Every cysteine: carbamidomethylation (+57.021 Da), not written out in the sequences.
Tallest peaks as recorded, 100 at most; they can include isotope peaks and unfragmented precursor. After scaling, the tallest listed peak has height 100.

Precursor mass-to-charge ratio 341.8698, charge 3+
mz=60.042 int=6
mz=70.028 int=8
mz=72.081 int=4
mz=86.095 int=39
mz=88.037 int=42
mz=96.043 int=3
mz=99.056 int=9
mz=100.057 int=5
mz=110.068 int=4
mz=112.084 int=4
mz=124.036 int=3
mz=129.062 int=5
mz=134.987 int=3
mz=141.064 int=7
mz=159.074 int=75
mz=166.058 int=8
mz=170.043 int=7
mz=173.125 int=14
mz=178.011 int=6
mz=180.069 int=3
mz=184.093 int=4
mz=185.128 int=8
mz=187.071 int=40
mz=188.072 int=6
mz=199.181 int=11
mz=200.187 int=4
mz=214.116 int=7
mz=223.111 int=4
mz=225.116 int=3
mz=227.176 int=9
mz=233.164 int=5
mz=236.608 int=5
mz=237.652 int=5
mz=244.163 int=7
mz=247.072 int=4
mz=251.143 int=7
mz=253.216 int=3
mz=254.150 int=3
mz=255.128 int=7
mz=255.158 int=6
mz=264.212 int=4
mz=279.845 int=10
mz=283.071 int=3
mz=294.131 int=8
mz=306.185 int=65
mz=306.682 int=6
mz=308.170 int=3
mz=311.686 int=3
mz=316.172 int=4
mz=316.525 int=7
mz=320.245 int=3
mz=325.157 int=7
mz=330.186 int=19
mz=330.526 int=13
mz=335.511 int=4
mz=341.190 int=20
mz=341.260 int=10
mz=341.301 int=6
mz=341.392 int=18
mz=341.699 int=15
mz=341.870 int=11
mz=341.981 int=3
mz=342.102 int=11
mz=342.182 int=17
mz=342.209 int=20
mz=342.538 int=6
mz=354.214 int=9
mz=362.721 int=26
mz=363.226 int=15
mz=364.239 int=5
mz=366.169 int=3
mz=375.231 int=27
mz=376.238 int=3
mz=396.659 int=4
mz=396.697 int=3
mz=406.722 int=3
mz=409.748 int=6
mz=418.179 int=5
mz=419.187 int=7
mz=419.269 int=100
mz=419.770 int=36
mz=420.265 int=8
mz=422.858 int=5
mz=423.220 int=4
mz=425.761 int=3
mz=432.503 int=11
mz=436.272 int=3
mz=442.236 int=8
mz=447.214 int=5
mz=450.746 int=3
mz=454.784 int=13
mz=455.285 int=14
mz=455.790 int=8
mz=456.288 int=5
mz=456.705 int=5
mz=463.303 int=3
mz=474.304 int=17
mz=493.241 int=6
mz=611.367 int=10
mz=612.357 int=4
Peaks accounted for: [(375.231, "y3"), (474.304, "y4"), (237.652, "y4^2+"), (611.367, "y5"), (306.185, "y5^2+"), (362.721, "y6^2+"), (419.269, "y7^2+"), (454.784, "y8^2+"), (187.071, "b2"), (354.214, "y6-NH3^2+"), (159.074, "a2"), (341.870, "parent^3+"), (185.128, "AL internal"), (199.181, "LI-CO internal"), (227.176, "LI internal"), (463.303, "LIHV internal"), (72.081, "immonium V"), (86.095, "immonium L/I"), (200.187, "LI-CO internal isotope"), (363.226, "y6^2+ isotope"), (376.238, "y3 isotope"), (419.770, "y7^2+ isotope"), (455.285, "y8^2+ isotope"), (455.790, "y8^2+ 2nd isotope"), (456.288, "y8^2+ 3rd isotope")]
Best hit: DALIHVVTR (99%)
Precursor mass error: +0.3 ppm
Bonds covered: 6 of 8
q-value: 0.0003
From protein: KH domain-containing protein (L484_013579, W9QPS3)
Protein positions: 431-439
Observed mass: 1022.588 Da
Stretches of unproven order: V7-R9

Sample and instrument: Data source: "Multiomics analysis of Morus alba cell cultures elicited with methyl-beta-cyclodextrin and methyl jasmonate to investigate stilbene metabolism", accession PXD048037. Sample source (organism): Morus alba. Conditions of this sample: material: suspension culture cells; extract: total protein, phenol extraction, tryptic digest. Protein digestion was performed with trypsin. Instrument: 6550 iFunnel Q-TOF LC/MS (fragmentation by CID).